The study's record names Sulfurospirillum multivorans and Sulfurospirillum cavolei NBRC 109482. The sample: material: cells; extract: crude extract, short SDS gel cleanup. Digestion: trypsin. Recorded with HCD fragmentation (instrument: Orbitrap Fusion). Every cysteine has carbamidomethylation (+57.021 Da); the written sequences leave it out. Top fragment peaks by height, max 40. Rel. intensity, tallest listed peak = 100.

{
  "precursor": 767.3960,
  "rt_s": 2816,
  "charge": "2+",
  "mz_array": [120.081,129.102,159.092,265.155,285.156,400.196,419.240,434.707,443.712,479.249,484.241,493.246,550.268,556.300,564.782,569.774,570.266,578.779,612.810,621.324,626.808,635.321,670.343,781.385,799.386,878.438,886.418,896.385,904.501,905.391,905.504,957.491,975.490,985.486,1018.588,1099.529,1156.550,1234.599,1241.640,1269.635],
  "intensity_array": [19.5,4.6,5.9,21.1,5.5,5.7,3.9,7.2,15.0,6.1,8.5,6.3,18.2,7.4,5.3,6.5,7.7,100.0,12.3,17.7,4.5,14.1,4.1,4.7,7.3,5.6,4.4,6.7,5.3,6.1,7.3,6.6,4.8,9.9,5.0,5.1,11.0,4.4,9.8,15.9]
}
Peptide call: RVYHNESVNGLFV
Confidence: near certain, 99%
Mods: none
Mass error: +2.5 ppm
Cleavages seen: 9 of 12
Protein: Ribose-phosphate pyrophosphokinase (prs, A0AA86AJZ7)
Residues: 297-309
Species: Sulfurospirillum multivorans
Order taken from the database: R1-Y3, F12-V13
Marked peaks: F immonium (120.081), y2 (265.155), internal NGL (285.156), b6²⁺ (400.196), b3 (419.240), b7-H2O²⁺ (434.707), b7²⁺ (443.712), b8-H2O²⁺ (484.241), b8²⁺ (493.246), b9²⁺ (550.268), b4 (556.300), b10-H2O²⁺ (569.774), b10-NH3²⁺ (570.266), b10²⁺ (578.779), b11-NH3²⁺ (626.808), b11²⁺ (635.321), b5 (670.343), b6 (799.386), b7 (886.418), a8 (957.491), b8 (985.486), b9 (1099.529), b10 (1156.550), a11 (1241.640), b11 (1269.635)